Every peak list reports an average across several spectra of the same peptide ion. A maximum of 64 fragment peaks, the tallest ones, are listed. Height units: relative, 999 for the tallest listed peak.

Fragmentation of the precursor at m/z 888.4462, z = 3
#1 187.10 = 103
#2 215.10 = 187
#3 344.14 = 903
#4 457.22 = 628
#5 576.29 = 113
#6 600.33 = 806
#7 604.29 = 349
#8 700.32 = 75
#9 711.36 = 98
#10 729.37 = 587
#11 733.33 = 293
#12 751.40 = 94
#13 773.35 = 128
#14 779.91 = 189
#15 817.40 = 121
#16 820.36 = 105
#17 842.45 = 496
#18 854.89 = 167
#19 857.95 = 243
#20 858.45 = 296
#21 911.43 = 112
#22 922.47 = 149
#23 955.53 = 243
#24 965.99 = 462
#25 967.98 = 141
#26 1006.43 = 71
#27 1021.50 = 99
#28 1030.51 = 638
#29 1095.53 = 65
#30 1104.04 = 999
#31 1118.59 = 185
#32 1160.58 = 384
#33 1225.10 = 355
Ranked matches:
- DVELFESEGVGHVFYLLEPVQEK (secure, 99%)
Modifications: none
Chemical formula: C123H183N27O39
Bond coverage: 15 of 22
Residues whose order the peaks leave open: D1-V2, H12-F14, P19-K23
Identified fragments:
| m/z | ion |
|---|---|
| 1104.04 | y19++ |
| 344.14 | b3+ |
| 600.33 | y5+ |
| 1030.51 | y18++ |
| 457.22 | b4+ |
| 729.37 | y6+ |
| 842.45 | y7+ |
| 965.99 | y17++ |
| 1160.58 | y20++ |
| 1225.10 | y21++ |
| 604.29 | b5+ |
| 858.45 | y15++ M+1 |
| 733.33 | b6+ |
| 857.95 | y15++ |
| 955.53 | y8+ |
| 779.91 | y13++ |
| 215.10 | b2+ |
| 1118.59 | y9+ |
| 854.89 | b15++ |
| 922.47 | y16++ |
| 967.98 | b17++ |
| 773.35 | b14++ |
| 576.29 | a5+ |
| 911.43 | b16++ |
| 820.36 | b7+ |
| 187.10 | a2+ |
| 1021.50 | y18-H2O++ |
| 711.36 | y6-H2O+ |
| 751.40 | y12++ |
| 1006.43 | b9+ |
| 1095.53 | y19-NH3++ |

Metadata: This one is from Zea mays. Acquired with CID fragmentation.